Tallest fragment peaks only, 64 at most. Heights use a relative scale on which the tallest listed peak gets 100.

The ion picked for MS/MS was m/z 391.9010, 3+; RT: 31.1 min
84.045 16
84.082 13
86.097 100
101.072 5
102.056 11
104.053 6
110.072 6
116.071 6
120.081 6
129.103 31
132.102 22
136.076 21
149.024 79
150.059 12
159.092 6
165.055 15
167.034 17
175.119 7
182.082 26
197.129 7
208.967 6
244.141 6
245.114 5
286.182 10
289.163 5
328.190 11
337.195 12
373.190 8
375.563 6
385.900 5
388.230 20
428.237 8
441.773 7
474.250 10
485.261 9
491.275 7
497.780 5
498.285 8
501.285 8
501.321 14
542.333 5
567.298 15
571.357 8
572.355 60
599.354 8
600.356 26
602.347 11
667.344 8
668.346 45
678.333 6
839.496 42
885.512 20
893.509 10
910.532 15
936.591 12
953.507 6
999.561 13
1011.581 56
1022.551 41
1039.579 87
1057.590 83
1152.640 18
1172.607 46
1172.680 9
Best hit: SRVMKALVNR
Chance of being right: 0.99
Formula: C49H92N18O13S; Monoisotopic mass: 1172.6812 Da; Cleavages seen: 7 of 9; Taxon: Homo sapiens; Measured neutral mass: 1172.681 Da
Peak identities:
- Imm-L/I, 86.097
- y5, 572.355
- y3, 388.230
- y4, 501.321
- Imm-K-NH3, 84.082
- b6++, 337.195
- b6-H2O++, 328.190
- b5, 602.347
- b4, 474.250
- y1, 175.119
- b2, 244.141
- Imm-M, 104.053
- y2, 289.163
- precursor-H2O+++, 385.900

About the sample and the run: Origin (species): Homo sapiens. Sample details: material: lung tumor tissue; clinical group: non-small cell lung carcinoma; extract: MHC class I immunoprecipitation (W6/32), eluted peptides. No protease was added before measurement. Instrument: orbitrap.